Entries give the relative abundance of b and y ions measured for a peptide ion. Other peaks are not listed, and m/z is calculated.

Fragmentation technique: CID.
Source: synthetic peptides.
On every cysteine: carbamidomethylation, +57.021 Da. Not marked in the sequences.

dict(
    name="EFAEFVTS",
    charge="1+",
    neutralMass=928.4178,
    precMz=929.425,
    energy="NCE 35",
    ions=[(723.33,1000,"b6"),(824.38,630,"b7"),(624.27,230,"b5"),(348.16,100,"b3"),(477.20,70,"b4"),(453.23,30,"y4"),(582.28,30,"y5"),(653.31,30,"y6"),(277.12,10,"b2")]
)

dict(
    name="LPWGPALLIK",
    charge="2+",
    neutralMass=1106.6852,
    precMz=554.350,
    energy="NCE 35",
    ions=[(497.81,1000,"y9 2+"),(897.56,260,"y8"),(711.48,220,"y7"),(654.45,130,"y6"),(449.28,80,"y8 2+"),(397.22,60,"b3"),(211.14,50,"b2"),(454.24,40,"b4"),(848.50,40,"b8"),(961.59,40,"b9"),(260.20,20,"y2"),(327.73,20,"y6 2+"),(735.42,20,"b7"),(994.61,20,"y9"),(373.28,10,"y3")]
)

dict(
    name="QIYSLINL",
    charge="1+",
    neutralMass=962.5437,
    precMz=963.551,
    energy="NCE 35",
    ions=[(718.41,1000,"b6"),(832.46,510,"b7"),(605.33,440,"b5"),(722.41,220,"y6"),(559.34,110,"y5"),(492.25,50,"b4"),(405.21,40,"b3"),(359.23,30,"y3"),(472.31,30,"y4"),(835.49,30,"y7")]
)